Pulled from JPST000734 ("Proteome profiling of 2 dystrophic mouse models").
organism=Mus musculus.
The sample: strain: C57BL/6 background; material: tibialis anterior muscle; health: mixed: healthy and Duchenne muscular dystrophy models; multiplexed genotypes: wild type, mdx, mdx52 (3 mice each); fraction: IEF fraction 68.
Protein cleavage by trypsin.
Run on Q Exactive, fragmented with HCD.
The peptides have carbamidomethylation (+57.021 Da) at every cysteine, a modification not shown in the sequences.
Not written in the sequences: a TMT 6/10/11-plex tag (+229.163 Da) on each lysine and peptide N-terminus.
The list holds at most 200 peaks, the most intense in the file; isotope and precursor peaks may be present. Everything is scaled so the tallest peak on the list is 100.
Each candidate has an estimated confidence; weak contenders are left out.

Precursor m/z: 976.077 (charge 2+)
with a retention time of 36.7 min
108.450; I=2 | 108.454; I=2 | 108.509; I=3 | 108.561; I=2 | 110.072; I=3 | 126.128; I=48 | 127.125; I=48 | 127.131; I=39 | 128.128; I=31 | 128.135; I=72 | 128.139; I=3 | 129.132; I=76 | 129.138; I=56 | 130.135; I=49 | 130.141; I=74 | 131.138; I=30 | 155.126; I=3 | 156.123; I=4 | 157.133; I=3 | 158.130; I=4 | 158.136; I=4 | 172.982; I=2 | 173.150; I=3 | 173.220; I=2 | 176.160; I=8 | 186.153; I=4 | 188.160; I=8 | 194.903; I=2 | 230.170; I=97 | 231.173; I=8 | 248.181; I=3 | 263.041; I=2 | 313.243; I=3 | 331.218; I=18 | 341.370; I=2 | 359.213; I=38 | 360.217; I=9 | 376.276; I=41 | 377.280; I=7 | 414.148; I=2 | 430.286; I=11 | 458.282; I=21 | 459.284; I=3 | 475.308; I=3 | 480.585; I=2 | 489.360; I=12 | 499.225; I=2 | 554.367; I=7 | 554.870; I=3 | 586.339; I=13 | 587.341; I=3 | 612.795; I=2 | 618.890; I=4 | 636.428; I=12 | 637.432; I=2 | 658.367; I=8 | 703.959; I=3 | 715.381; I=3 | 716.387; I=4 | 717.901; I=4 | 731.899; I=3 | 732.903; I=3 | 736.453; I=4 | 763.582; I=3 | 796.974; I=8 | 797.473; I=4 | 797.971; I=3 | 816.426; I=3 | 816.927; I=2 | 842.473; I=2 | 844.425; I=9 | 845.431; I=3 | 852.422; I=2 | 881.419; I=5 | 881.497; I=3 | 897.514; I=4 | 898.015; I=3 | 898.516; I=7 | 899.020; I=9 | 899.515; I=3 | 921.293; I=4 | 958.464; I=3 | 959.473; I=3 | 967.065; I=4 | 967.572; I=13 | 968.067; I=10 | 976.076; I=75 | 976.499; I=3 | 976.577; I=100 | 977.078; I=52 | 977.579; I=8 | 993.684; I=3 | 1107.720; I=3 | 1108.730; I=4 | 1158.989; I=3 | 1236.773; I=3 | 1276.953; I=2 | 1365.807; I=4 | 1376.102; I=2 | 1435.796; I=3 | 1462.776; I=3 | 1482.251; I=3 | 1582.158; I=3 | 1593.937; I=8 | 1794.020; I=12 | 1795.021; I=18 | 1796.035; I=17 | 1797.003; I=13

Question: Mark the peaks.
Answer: 376.28 [y(1) +K] | 489.36 [y(2) +L] | 636.43 [y(3) +F] | 993.68 [y(4) +K] | 1107.72 [y(5) +N] | 554.37 [y(5) 2+] | 1236.77 [y(6) +E] | 618.89 [y(6) 2+] | 1365.81 [y(7) +E] | 796.97 [y(9) 2+ +VQ] | 359.21 [b(1) +E] | 458.28 [b(2) +V] | 586.34 [b(3) +Q] | 715.38 [b(4) +E] | 844.43 [b(5) +E] | 958.46 [b(6) +N] | 658.37 [b(7) 2+ +K] | 731.90 [b(8) 2+ +F] | 331.22 [a(1)] | 430.29 [a(2)] | 816.43 [a(5)] | 967.07 [parent-H2O 2+] | 967.57 [parent-NH3 2+] | 976.08 [parent 2+] | 230.17 [cleaved tag] | 126.13 [reporter ion] | 127.13 [reporter ion] | 127.13 [reporter ion] | 128.13 [reporter ion] | 128.14 [reporter ion] | 128.14 [reporter ion] | 129.13 [reporter ion] | 129.14 [reporter ion] | 130.14 [reporter ion] | 130.14 [reporter ion] | 131.14 [reporter ion] | 231.17 [cleaved tag M+1] | 360.22 [b(1) M+1] | 377.28 [y(1) M+1] | 459.28 [b(2) M+1] | 554.87 [y(5) 2+ M+1] | 587.34 [b(3) M+1] | 637.43 [y(3) M+1] | 797.47 [y(9) 2+ M+1] | 797.97 [y(9) 2+ M+2] | 845.43 [b(5) M+1] | 959.47 [b(6) M+1] | 968.07 [parent-NH3 2+ M+1] | 976.58 [parent 2+ M+1] | 977.08 [parent 2+ M+2] | 977.58 [parent 2+ M+3] | 1108.73 [y(5) M+1]

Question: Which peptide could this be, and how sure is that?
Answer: EVQEENKFLK [near certain]

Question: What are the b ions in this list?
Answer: b1, b2, b3, b4, b5, b6, b7 and b8.

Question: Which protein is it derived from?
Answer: Kinectin (Ktn1, Q61595), residues 945 to 954 (other genes whose proteins hold it: 1).